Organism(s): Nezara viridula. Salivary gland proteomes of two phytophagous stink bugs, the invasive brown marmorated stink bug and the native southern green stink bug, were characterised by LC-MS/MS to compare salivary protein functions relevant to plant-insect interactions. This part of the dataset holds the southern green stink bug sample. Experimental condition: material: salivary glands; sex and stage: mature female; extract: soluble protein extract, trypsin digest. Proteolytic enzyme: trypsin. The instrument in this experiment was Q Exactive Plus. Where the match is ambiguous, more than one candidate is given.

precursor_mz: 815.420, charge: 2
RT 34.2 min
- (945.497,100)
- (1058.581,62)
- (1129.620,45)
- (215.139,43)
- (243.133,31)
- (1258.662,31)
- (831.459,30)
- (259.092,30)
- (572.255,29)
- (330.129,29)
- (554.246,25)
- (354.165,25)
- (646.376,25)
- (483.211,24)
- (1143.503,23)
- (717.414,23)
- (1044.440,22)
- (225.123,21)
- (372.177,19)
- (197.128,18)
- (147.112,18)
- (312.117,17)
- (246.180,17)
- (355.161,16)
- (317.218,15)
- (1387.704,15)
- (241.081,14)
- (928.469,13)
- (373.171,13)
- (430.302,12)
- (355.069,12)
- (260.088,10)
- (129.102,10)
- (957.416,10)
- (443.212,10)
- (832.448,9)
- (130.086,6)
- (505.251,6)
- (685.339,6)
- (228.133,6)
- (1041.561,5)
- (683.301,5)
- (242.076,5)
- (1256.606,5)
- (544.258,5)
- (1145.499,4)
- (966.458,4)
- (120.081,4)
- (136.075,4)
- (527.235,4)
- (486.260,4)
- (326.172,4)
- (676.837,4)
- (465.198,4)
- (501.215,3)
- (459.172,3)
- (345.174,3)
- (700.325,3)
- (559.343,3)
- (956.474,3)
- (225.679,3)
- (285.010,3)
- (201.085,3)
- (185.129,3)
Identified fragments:
147.112 → y1 +K
246.180 → y2 +V
317.218 → y3 +A
430.302 → y4 +L
559.343 → y5 +E
646.376 → y6 +S
717.414 → y7 +A
831.459 → y8 +N
945.497 → y9 +N
1058.581 → y10 +I
1129.620 → y11 +A
1258.662 → y12 +E
1387.704 → y13 +E
243.133 → b2 +EL
372.177 → b3 +E
501.215 → b4 +E
572.255 → b5 +A
685.339 → b6 +I
129.102 → y1-H2O
130.086 → y1-NH3
928.469 → y9-NH3
1041.561 → y10-NH3
225.123 → b2-H2O
354.165 → b3-H2O
483.211 → b4-H2O
554.246 → b5-H2O
966.458 → b9-H2O
215.139 → a2
544.258 → a5
185.129 → int AI
201.085 → int EA
228.133 → int IN
241.081 → int EE-H2O
259.092 → int EE
312.117 → int EEA-H2O
330.129 → int EEA
443.212 → int LEEA
Likeliest peptide: ELEEAINNASELAVK (prob. 99%)
Mods: none
Elemental formula: C69H116N18O27
Calculated monoisotopic mass: 1628.8257 Da
Intensity explained: 79%
Bond coverage: 13 of 14
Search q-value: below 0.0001
Protein match: MICOS complex subunit MIC60 (NEZAVI_LOCUS7204, A0A9P0H8I2)
Residues: 174-188
Taxon: Nezara viridula
Precursor neutral mass: 1628.825 Da
Residues whose order the peaks leave open: E1-L2